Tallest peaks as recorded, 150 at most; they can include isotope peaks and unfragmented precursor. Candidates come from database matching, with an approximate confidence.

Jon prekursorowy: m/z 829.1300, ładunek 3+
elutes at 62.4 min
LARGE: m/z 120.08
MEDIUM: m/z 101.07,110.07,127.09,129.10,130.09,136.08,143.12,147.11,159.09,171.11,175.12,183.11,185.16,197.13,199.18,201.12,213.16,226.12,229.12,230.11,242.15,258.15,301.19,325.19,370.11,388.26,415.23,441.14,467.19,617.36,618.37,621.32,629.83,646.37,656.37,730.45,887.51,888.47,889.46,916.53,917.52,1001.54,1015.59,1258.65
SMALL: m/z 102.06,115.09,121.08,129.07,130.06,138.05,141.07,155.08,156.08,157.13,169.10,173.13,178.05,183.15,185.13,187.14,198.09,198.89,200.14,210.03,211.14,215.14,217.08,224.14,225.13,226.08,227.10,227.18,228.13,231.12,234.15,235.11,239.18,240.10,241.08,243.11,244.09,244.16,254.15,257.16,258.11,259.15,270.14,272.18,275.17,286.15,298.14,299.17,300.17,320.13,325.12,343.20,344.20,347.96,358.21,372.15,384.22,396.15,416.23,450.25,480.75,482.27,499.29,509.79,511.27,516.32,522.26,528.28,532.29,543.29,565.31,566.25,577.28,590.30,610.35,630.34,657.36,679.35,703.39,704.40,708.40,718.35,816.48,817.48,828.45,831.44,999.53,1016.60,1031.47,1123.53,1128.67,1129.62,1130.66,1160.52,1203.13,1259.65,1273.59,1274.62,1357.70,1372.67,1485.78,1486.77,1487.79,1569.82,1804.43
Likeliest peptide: GLAGPLHGLANQEVLVWLTQLQK
Estimated confidence: 90%
Other possibilities: none in contention
PTMs: none; Chemical formula: C114H185N31O31; Calculated mass: 2484.3853 Da; Error: -6.9 ppm; Intensity explained: 42%; Cleavages seen: 19 of 22; Protein: Citrate synthase, mitochondrial (CS, O75390); Location: 295-317; Species: Homo sapiens; Observed mass: 2484.368 Da
Peak assignments: y7 at 916.53, y1 at 147.11, y5 at 617.36, imm W at 159.09, imm H at 110.07, y1-H2O at 129.10, y6 at 730.45, b3 at 242.15, b2 at 171.11, a2 at 143.12, y1-NH3 at 130.09, imm Q at 101.07, b13 2+ at 629.83, b13 at 1258.65, y8 at 1015.59, y7 M+1 at 917.52, b10 at 887.51, y3 at 388.26, b7 at 646.37, y2-NH3 at 258.15, b13-NH3 2+ at 621.32, a7 at 618.37, b11 at 1001.54, internal AGP at 226.12, b13 2+ M+1 at 630.34, imm E at 102.06, b8-H2O 2+ at 343.20, y2 at 275.17, y8 M+1 at 1016.60, b13 M+1 at 1259.65, y2-H2O at 257.16, b12 at 1129.62, b9 at 816.48, b14 at 1357.70, y4 at 516.32, y9 at 1128.67, b12 2+ at 565.31, b4 at 299.17, y4-NH3 at 499.29, b8 at 703.39, b9 M+1 at 817.48, y2-NH3 M+1 at 259.15, b3-H2O at 224.14, y7-NH3 2+ at 450.25, internal NQE at 372.15

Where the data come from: Taxon: Homo sapiens. Recorded for this sample: material: ejaculated spermatozoa. The technique used to fragment the peptides was HCD.